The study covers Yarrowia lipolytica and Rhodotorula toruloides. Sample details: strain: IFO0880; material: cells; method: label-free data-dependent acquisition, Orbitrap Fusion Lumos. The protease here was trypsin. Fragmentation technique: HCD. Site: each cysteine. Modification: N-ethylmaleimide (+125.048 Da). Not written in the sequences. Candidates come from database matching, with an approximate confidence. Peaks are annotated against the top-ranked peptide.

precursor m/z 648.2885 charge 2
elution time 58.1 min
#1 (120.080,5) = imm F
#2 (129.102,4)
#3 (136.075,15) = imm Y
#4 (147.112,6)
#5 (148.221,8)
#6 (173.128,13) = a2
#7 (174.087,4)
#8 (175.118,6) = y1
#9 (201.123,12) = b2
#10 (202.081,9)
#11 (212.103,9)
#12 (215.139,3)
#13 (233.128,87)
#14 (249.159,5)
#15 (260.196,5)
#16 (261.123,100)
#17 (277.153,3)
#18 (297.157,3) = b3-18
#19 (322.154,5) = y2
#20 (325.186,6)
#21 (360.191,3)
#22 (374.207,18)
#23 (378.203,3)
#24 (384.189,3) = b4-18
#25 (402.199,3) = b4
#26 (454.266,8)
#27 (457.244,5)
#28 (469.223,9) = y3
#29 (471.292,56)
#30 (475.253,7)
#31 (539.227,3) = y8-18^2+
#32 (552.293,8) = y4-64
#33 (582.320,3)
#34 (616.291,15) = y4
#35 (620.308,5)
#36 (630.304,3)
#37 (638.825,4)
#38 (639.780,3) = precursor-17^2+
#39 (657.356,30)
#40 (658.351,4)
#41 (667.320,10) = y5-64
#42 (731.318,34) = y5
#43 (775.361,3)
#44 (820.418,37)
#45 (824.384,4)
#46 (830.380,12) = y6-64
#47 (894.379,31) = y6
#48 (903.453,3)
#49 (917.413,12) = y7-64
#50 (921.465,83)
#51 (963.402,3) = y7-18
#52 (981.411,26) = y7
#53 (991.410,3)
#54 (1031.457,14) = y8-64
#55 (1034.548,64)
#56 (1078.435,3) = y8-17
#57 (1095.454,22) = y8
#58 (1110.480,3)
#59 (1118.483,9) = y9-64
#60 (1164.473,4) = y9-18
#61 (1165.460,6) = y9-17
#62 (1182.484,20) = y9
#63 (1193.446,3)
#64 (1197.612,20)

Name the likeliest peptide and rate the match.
{"LSNSYDFFM(+15.99)R": "99%"}

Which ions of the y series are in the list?
y1, y2, y3, y4, y5, y6, y7, y8 and y9.

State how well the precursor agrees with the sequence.
Calc. m/z 648.2899, error -2.1 ppm.

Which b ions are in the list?
b2 and b4.